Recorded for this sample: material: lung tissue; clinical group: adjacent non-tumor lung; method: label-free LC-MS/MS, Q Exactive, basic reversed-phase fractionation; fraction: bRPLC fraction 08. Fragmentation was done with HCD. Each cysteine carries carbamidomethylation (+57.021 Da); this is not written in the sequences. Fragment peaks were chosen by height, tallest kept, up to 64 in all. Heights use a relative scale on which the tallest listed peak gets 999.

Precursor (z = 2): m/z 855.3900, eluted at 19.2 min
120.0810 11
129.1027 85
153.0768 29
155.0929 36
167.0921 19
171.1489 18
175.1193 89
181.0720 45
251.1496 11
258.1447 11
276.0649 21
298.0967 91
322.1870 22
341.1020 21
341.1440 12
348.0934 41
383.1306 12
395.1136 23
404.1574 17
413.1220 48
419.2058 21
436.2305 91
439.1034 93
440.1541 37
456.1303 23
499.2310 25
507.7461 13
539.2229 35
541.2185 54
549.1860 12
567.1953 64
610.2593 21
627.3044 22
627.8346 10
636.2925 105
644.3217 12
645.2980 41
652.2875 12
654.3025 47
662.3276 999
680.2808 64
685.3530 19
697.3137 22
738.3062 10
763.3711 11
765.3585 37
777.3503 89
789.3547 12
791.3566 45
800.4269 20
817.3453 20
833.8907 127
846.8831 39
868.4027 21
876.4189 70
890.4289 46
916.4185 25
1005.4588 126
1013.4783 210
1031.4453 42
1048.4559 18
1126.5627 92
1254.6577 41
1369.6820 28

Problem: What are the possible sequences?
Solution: {"(+43.01)-HCDKLHVDPENFR": "90%"}

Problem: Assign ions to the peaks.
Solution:
mz,ion
175.1193,y1
322.1870,y2
436.2305,y3
662.3276,y5
777.3503,y6
876.4189,y7
1013.4783,y8
1126.5627,y9
1254.6577,y10
627.8346,y10 2+
1369.6820,y11
685.3530,y11 2+
765.3585,y12 2+
181.0720,b1
341.1020,b2
456.1303,b3
697.3137,b5
1048.4559,b8
419.2058,y3-NH3
644.3217,y5-H2O
645.2980,y5-NH3
567.1953,b4-NH3
680.2808,b5-NH3
817.3453,b6-NH3
916.4185,b7-NH3
1031.4453,b8-NH3
153.0768,a1
846.8831,precursor-NH3 2+
251.1496,internal-LH
276.0649,internal-CD
341.1440,internal-PEN
404.1574,internal-CDK
120.0810,F immonium

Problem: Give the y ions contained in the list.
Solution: y1, y2, y3, y5, y6, y7, y8, y9, y10, y11 and y12.

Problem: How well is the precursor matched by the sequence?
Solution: Taking 855.3943 as the calculated m/z, the error equals -5.0 ppm.